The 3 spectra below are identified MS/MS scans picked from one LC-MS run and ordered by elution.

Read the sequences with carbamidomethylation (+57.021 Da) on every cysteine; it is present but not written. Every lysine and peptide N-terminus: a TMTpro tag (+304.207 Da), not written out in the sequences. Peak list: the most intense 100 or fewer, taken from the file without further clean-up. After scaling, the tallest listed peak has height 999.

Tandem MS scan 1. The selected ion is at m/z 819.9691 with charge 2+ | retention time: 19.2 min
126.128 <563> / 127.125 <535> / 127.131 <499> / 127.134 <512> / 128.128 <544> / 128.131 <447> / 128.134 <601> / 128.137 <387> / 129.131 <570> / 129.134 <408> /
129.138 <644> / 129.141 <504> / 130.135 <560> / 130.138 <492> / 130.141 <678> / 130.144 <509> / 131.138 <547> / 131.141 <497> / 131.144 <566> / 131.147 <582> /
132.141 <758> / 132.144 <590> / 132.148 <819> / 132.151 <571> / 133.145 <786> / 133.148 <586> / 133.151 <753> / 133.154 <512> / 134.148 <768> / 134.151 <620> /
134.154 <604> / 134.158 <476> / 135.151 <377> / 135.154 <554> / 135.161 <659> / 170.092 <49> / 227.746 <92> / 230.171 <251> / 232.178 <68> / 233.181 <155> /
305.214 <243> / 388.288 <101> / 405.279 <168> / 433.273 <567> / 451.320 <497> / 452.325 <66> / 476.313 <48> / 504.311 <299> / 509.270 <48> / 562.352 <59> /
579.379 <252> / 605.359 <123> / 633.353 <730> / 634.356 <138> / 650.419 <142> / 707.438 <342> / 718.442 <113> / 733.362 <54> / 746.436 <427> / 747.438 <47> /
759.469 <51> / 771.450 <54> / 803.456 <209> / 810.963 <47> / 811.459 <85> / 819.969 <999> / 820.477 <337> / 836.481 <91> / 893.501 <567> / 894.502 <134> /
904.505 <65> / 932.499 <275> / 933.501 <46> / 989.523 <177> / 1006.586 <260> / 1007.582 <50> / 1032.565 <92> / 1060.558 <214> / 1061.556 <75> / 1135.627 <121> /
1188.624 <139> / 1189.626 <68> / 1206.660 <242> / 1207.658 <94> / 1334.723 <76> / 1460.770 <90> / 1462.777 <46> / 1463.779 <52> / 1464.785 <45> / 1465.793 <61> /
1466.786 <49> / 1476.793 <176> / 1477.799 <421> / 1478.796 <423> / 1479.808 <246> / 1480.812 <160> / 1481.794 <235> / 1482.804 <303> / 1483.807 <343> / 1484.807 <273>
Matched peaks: 451.32 y1 +K; 579.38 y2 +Q; 650.42 y3 +A; 707.44 y4 +G; 836.48 y5 +E; 893.50 y6 +G; 1006.59 y7 +I; 1135.63 y8 +E; 1206.66 y9 +A; 433.27 b1 +Q; 504.31 b2 +A; 633.35 b3 +E; 746.44 b4 +I; 803.46 b5 +G; 932.50 b6 +E; 989.52 b7 +G; 1060.56 b8 +A; 1188.62 b9 +Q; 562.35 y2-17; 405.28 a1; 476.31 a2; 605.36 a3; 718.44 a4; 904.51 a6; 1032.57 a8; 810.96 prec-18^2+; 811.46 prec-17^2+; 819.97 prec^2+; 305.21 cleaved tag; 126.13 tag reporter; 127.13 tag reporter; 127.13 tag reporter; 127.13 tag reporter; 128.13 tag reporter; 128.13 tag reporter; 128.13 tag reporter; 128.14 tag reporter; 129.13 tag reporter; 129.13 tag reporter; 129.14 tag reporter; 129.14 tag reporter; 130.14 tag reporter; 130.14 tag reporter; 130.14 tag reporter; 130.14 tag reporter; 131.14 tag reporter; 131.14 tag reporter; 131.14 tag reporter; 131.15 tag reporter; 132.14 tag reporter; 132.14 tag reporter; 132.15 tag reporter; 132.15 tag reporter; 133.15 tag reporter; 133.15 tag reporter; 133.15 tag reporter; 133.15 tag reporter; 134.15 tag reporter; 134.15 tag reporter; 134.15 tag reporter; 134.16 tag reporter; 135.15 tag reporter; 135.15 tag reporter; 135.16 tag reporter; 452.33 y1 iso1; 634.36 b3 iso1; 747.44 b4 iso1; 820.48 prec^2+ iso1; 894.50 y6 iso1; 933.50 b6 iso1; 1007.58 y7 iso1; 1061.56 b8 iso1; 1189.63 b9 iso1; 1207.66 y9 iso1
Match: QAEIGEGAQK
Est. probability: 99%
Calculated mass: 1637.9234 Da
Share of listed intensity explained: 88%
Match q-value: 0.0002

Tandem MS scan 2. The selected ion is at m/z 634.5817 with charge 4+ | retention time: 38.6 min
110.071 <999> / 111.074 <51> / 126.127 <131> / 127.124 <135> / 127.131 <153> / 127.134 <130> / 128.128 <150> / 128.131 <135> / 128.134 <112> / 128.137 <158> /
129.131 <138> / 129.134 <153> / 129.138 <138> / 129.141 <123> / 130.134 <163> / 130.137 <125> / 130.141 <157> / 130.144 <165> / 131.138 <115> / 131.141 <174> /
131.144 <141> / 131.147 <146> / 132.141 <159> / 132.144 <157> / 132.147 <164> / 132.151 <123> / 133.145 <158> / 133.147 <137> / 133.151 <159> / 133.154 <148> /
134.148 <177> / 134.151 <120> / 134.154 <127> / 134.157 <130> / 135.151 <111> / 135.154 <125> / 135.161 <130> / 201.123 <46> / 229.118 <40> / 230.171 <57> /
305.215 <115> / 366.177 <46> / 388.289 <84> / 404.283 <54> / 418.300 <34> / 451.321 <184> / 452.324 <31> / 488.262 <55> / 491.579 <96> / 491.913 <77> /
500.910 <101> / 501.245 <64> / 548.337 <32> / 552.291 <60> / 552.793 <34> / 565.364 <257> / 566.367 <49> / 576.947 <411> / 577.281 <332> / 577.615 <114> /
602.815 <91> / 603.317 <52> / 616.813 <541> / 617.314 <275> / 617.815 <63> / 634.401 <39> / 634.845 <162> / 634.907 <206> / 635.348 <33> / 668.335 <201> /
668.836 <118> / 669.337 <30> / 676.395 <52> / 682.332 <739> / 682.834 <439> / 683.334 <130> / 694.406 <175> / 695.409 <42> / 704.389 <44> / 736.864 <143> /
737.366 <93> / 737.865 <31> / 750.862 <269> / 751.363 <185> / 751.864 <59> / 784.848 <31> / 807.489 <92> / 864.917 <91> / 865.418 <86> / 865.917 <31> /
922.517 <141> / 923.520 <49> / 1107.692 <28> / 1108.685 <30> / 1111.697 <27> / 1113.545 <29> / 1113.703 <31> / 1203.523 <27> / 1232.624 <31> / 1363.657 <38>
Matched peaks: 451.32 y1 +K; 565.36 y2 +N; 694.41 y3 +E; 807.49 y4 +L; 922.52 y5 +D; 404.28 b1 +V; 704.39 b4 +AND; 488.26 b6^2+ +RD; 552.29 b7^2+ +Q; 1232.62 b8 +E; 616.81 b8^2+; 1363.66 b9 +M; 682.33 b9^2+; 750.86 b10^2+ +H; 500.91 b10^3+; 864.92 b12^2+ +ID; 576.95 b12^3+; 548.34 y2-17; 676.40 y3-18; 201.12 int(ID-28); 229.12 int(ID); 366.18 int(HID); 110.07 immonium H; 305.22 cleaved tag; 126.13 tag reporter; 127.12 tag reporter; 127.13 tag reporter; 127.13 tag reporter; 128.13 tag reporter; 128.13 tag reporter; 128.13 tag reporter; 128.14 tag reporter; 129.13 tag reporter; 129.13 tag reporter; 129.14 tag reporter; 129.14 tag reporter; 130.13 tag reporter; 130.14 tag reporter; 130.14 tag reporter; 130.14 tag reporter; 131.14 tag reporter; 131.14 tag reporter; 131.14 tag reporter; 131.15 tag reporter; 132.14 tag reporter; 132.14 tag reporter; 132.15 tag reporter; 132.15 tag reporter; 133.15 tag reporter; 133.15 tag reporter; 133.15 tag reporter; 133.15 tag reporter; 134.15 tag reporter; 134.15 tag reporter; 134.15 tag reporter; 134.16 tag reporter; 135.15 tag reporter; 135.15 tag reporter; 135.16 tag reporter; 111.07 immonium H iso1; 452.32 y1 iso1; 501.25 b10^3+ iso1; 552.79 b7^2+ iso1; 566.37 y2 iso1; 577.28 b12^3+ iso1; 577.62 b12^3+ iso2; 617.31 b8^2+ iso1; 617.82 b8^2+ iso2; 682.83 b9^2+ iso1; 683.33 b9^2+ iso2; 695.41 y3 iso1; 751.36 b10^2+ iso1; 751.86 b10^2+ iso2; 865.42 b12^2+ iso1; 865.92 b12^2+ iso2; 923.52 y5 iso1
Match: VANDRDQEMHIDLENK
Est. probability: 99%
Calculated mass: 2534.3044 Da
Share of listed intensity explained: 87%
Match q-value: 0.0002

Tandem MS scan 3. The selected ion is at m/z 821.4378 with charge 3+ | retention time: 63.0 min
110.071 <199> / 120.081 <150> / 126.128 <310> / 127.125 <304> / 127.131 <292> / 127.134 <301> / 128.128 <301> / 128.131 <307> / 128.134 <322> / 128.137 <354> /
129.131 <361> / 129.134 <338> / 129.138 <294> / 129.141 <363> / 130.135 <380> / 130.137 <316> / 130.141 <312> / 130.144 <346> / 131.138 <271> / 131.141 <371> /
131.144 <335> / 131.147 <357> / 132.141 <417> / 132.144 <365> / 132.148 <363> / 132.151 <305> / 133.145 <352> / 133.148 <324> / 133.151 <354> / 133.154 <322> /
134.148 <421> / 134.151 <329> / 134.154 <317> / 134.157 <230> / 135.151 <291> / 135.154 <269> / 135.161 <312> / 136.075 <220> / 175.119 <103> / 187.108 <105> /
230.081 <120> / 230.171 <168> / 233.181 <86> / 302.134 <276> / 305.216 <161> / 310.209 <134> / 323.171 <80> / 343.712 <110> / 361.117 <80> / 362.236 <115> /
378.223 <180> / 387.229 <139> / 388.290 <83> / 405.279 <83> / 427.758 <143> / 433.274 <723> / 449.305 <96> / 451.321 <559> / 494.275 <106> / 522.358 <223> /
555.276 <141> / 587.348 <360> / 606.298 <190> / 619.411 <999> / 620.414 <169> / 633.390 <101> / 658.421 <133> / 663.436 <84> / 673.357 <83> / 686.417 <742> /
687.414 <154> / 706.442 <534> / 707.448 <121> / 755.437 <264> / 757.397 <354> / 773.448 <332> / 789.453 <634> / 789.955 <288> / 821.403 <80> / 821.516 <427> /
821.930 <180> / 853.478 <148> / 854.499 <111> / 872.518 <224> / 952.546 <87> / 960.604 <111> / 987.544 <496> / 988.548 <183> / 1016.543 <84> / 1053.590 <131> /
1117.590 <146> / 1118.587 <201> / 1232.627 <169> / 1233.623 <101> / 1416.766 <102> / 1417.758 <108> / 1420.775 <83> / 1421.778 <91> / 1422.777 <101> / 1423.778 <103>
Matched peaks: 451.32 y1 +K; 522.36 y2 +A; 619.41 y3 +P; 310.21 y3^2+; 706.44 y4 +S; 853.48 y5 +M(ox); 1016.54 y6 +Y; 1117.59 y7 +T; 362.24 b1 +G; 433.27 b2 +A; 587.35 b4 +PG; 686.42 b5 +V; 773.45 b6 +S; 872.52 b7 +V; 987.54 b8 +D; 1118.59 b9 +M; 1232.63 b10 +N; 952.55 y6-64; 1053.59 y7-64; 755.44 b6-18; 854.50 b7-18; 405.28 a2; 658.42 a5; 187.11 int(VS); 302.13 int(SVD); 361.12 int(DMN); 555.28 int(PGVSVD); 136.08 immonium Y; 305.22 cleaved tag; 126.13 tag reporter; 127.13 tag reporter; 127.13 tag reporter; 127.13 tag reporter; 128.13 tag reporter; 128.13 tag reporter; 128.13 tag reporter; 128.14 tag reporter; 129.13 tag reporter; 129.13 tag reporter; 129.14 tag reporter; 129.14 tag reporter; 130.14 tag reporter; 130.14 tag reporter; 130.14 tag reporter; 130.14 tag reporter; 131.14 tag reporter; 131.14 tag reporter; 131.14 tag reporter; 131.15 tag reporter; 132.14 tag reporter; 132.14 tag reporter; 132.15 tag reporter; 132.15 tag reporter; 133.15 tag reporter; 133.15 tag reporter; 133.15 tag reporter; 133.15 tag reporter; 134.15 tag reporter; 134.15 tag reporter; 134.15 tag reporter; 134.16 tag reporter; 135.15 tag reporter; 135.15 tag reporter; 135.16 tag reporter; 620.41 y3 iso1; 687.41 b5 iso1; 707.45 y4 iso1; 988.55 b8 iso1; 1233.62 b10 iso1
Match: GAPGVSVDMNITYM(ox)SPAK
Est. probability: 99%
Calculated mass: 2461.2842 Da
Share of listed intensity explained: 81%
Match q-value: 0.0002

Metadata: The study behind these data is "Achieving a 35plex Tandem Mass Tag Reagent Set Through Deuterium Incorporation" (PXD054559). Origin (species): Homo sapiens. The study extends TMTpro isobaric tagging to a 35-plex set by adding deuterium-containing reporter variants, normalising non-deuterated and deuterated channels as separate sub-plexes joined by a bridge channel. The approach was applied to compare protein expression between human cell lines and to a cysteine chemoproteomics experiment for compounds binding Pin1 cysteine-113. Protease for the digest: trypsin. Fragmentation mode: HCD.